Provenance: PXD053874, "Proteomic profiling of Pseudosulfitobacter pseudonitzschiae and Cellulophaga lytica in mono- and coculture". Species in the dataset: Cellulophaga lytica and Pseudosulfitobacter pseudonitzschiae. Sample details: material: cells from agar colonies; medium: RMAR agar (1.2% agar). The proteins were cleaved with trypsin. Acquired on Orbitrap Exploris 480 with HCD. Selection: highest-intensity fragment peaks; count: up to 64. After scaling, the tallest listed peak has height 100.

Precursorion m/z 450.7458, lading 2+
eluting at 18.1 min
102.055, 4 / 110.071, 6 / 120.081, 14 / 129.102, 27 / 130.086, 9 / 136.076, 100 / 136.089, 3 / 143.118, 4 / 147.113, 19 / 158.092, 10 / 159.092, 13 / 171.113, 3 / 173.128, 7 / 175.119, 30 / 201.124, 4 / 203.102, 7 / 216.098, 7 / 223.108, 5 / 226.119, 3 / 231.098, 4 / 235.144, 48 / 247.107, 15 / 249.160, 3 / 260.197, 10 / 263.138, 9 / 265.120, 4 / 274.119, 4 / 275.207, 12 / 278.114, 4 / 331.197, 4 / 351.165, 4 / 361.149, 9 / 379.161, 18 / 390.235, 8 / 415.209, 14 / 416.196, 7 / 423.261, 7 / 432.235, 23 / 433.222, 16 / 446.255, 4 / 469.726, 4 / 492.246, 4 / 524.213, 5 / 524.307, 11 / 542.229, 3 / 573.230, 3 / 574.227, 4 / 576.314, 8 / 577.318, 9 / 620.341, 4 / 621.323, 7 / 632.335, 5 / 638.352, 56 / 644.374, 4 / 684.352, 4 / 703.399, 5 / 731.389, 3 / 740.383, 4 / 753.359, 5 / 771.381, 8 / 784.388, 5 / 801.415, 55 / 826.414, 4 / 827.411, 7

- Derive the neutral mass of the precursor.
  899.477 Da [(m/z − 1.00728) × 2].

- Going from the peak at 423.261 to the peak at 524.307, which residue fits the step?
  Here the gap is 101.046, a match for threonine (T) with its residue mass of 101.048.

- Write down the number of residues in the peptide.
  7 residues.

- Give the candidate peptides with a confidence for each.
  VYNTYIK (firm, 99%)

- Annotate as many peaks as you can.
  immonium Y 136.076, y5 638.352, y6 801.415, a2 235.144, y1-H2O 129.102, y1 147.113, internal-YNT 379.161, internal-TY-H2O 247.107, y4 524.307, y2 260.197, y1-NH3 130.086, internal-YNT-H2O 361.149, b2 263.138, y5-NH3 621.323, y3 423.261, internal-NT 216.098, y6-NH3 784.388, internal-NTYI 492.246, internal-YN 278.114, internal-TY 265.120, y5-H2O 620.341

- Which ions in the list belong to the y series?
  y1, y2, y3, y4, y5 and y6.

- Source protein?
  Peptidase M16 domain protein (Celly_2535, F0RIK8, Cellulophaga lytica), residues 435 to 441.